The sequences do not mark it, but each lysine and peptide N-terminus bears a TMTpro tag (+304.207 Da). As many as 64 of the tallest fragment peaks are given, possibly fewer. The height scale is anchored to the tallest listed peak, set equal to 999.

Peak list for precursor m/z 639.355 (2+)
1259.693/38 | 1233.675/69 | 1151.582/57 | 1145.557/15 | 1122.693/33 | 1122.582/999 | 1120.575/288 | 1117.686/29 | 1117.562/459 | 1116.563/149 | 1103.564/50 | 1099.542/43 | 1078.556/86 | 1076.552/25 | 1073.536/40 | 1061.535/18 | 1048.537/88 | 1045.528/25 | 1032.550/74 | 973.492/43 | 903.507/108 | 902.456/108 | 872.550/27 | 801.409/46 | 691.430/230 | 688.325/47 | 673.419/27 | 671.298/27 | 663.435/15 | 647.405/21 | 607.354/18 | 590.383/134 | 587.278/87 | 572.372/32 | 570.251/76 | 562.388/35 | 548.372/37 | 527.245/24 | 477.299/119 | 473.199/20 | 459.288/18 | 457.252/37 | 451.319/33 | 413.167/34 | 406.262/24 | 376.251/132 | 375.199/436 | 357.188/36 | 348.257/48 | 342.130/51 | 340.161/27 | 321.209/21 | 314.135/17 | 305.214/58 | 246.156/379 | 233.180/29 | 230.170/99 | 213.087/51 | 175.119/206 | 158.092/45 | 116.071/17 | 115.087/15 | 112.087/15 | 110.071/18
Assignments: 175.12: y1 +R | 246.16: y2 +A | 375.20: y3 +E | 587.28: y5 +PD | 688.33: y6 +T | 801.41: y7 +I | 902.46: y8 +T | 376.25: b1 +A | 477.30: b2 +T | 590.38: b3 +I | 691.43: b4 +T | 903.51: b6 +PD | 1032.55: b7 +E | 158.09: y1-17 | 357.19: y3-18 | 473.20: y4-17 | 570.25: y5-17 | 671.30: y6-17 | 459.29: b2-18 | 572.37: b3-18 | 673.42: b4-18 | 348.26: a1 | 562.39: a3 | 663.44: a4 | 213.09: int(PD) | 314.14: int(TPD) | 342.13: int(PDE) | 413.17: int(PDEA) | 112.09: imm R-17 | 305.21: whole tag
Call: ATITPDEAR
Match confidence: firm
Not ruled out: none in contention
Modified residues: only the fixed ones
Explained intensity: 47%
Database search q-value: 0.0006
Source protein: Isocitrate dehydrogenase [NADP], mitochondrial (Idh2, P54071)
Position in protein: 114-122
Precursor neutral mass: 1276.695 Da
Termini: one end was not made by the enzyme
Order not fixed by the main ion series: P5-D6

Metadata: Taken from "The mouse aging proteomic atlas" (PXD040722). Sample organism: Mus musculus. The sample: strain: C57BL/6J; genotype: wild type; mixed in run: ages 6, 15, 24 and 30 months. The sample was digested using trypsin. What were the spectra measured on? Orbitrap Fusion Lumos.